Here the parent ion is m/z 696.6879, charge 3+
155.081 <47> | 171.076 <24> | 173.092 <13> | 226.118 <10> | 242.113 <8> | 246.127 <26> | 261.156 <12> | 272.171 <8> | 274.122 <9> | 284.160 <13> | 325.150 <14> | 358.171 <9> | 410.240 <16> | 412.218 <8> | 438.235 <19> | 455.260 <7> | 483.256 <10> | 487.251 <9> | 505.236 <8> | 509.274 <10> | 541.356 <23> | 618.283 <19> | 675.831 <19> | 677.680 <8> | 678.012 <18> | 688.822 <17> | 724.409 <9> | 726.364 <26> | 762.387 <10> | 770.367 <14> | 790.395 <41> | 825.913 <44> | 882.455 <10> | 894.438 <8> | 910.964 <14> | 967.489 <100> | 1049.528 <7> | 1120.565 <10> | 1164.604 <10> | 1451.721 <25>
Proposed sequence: GPP[Oxidation]GLAGAP[Oxidation]GLRGGAGP[Oxidation]P[Oxidation]GPEGGK
How sure: unlikely
Precursor neutral mass: 2087.042 Da
Fragment assignments: 155.081 [b2], 171.076 [int(P[Oxidation]G)], 242.113 [int(GAP[Oxidation])], 261.156 [y3], 284.160 [int(P[Oxidation]GL)], 325.150 [b4], 410.240 [a5], 412.218 [int(P[Oxidation]GLAG)], 438.235 [b5], 483.256 [int(P[Oxidation]GLAGA)], 487.251 [y5], 509.274 [b6], 677.680 [y23(3+)], 678.012 [y23(3+) isotope], 726.364 [y16(2+)], 770.367 [y8], 790.395 [y18(2+)], 825.913 [y19(2+)], 882.455 [y20(2+)], 910.964 [y21(2+)], 967.489 [y22(2+)], 1451.721 [y16]

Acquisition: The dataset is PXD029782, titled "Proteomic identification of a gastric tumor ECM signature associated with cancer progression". organism=Homo sapiens. Conditions of this sample: material: normal distant gastric mucosa ECM (decellularized); clinical group: gastric adenocarcinoma patient. Peptides were produced with trypsin as the protease. Fragment spectra were generated by HCD and measured on Q Exactive.